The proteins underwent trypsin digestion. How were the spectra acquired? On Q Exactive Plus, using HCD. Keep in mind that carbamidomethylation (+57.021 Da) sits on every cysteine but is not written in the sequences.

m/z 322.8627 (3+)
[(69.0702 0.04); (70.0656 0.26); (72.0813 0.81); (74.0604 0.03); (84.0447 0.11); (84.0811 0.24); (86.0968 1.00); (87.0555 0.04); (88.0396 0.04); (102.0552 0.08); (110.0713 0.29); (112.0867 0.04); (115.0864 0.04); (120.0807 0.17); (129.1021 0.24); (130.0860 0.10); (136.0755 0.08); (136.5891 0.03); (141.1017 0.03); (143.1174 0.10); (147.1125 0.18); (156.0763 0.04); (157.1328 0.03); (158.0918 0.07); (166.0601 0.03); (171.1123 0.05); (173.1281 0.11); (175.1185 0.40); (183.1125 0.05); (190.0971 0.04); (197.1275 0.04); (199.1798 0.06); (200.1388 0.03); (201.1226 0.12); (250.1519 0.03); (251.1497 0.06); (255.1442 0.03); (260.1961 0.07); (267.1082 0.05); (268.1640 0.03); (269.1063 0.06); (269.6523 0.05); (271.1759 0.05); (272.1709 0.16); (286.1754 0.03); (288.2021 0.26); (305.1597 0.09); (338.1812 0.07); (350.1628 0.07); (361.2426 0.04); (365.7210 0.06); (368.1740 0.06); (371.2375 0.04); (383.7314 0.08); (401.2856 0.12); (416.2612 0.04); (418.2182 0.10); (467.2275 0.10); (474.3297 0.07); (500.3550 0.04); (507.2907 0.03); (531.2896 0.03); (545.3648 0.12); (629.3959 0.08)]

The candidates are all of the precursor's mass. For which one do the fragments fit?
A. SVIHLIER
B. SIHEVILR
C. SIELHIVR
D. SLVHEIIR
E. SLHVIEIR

Answer: B, SIHEVILR.

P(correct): 99%
Fragment annotation:
* 86.0968 = immonium L/I
* 72.0813 = immonium V
* 175.1185 = y1
* 110.0713 = immonium H
* 288.2021 = y2
* 201.1226 = b2
* 401.2856 = y3
* 84.0447 = immonium E-H2O
* 173.1281 = a2
* 467.2275 = b4
* 383.7314 = y6++
* 102.0552 = immonium E
* 629.3959 = y5
* 338.1812 = b3
* 158.0918 = y1-NH3
* 251.1497 = internal-IH
* 267.1082 = internal-HE
* 271.1759 = y2-NH3
* 183.1125 = b2-H2O
* 112.0867 = immonium R-NH3
* 500.3550 = y4